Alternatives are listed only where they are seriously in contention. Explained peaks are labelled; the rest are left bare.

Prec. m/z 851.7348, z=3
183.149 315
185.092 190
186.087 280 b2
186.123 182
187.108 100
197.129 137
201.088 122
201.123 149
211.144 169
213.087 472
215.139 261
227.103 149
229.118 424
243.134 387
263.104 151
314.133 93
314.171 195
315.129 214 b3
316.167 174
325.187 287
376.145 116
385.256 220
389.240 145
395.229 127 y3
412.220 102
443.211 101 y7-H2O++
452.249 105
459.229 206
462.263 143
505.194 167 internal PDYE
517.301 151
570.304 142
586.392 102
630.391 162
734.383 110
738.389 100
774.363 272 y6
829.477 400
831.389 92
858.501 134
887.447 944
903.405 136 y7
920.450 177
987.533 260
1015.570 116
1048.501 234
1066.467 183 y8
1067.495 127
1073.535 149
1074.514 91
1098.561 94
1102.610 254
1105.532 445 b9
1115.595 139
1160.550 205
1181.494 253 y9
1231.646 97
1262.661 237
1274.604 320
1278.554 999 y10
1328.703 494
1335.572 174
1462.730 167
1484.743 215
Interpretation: GQEFK(cam)PVFDVAPDYESYEFTK
Certainty: speculative, 30%
Other candidates: GQEFKPVFD(cam)VAPDYESYEFTK - speculative, 10%

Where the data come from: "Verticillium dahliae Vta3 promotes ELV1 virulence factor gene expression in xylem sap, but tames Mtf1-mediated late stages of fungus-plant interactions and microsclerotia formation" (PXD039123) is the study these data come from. The material is from Verticillium dahliae JR2. Sample conditions: strain: JR2; material: mycelium; medium: potato dextrose medium; time: 5 days growth; extract: GFP-Trap pull-down eluate. Digest: trypsin. The instrument used was Q Exactive HF. The peak lists were processed by MaxQuant, which moves fragments of known charge to their 1+ m/z.